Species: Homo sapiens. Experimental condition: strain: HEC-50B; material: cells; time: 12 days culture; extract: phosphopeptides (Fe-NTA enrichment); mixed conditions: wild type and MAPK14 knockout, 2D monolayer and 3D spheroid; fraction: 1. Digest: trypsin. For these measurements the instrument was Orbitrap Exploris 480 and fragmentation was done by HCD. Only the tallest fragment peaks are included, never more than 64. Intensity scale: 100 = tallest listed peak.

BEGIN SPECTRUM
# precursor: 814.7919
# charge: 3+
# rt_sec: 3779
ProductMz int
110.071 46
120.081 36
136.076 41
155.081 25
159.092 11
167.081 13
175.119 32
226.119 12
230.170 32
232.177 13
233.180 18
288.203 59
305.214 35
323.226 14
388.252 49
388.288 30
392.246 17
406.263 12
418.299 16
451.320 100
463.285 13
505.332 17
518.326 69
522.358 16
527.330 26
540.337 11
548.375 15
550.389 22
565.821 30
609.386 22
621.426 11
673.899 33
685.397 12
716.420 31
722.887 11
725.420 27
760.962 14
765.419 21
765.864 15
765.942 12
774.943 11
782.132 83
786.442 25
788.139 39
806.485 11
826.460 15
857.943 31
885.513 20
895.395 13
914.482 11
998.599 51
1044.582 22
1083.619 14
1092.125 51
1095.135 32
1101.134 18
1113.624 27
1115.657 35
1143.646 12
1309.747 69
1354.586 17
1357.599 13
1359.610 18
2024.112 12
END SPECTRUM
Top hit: (tmtpro)-SAAK(tmtpro)S(ph)PVDIVTGGISPVR [99%]
Chemical formula: C92[13C]14H183N24[15N]4O34P
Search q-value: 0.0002
Protein match: Lipopolysaccharide-responsive and beige-like anchor protein (LRBA, P50851)
Precursor neutral mass: 2441.354 Da
Interpreted peaks: 175.119 y1, 305.214 tag ion, 392.246 b1, 463.285 b2, 518.326 b5-H3PO4++, 673.899 b8-H3PO4++, 685.397 y7, 722.887 b8++, 782.132 precursor-H3PO4+++, 786.442 y8, 885.513 y9, 998.599 y10, 1113.624 y11, 1309.747 y13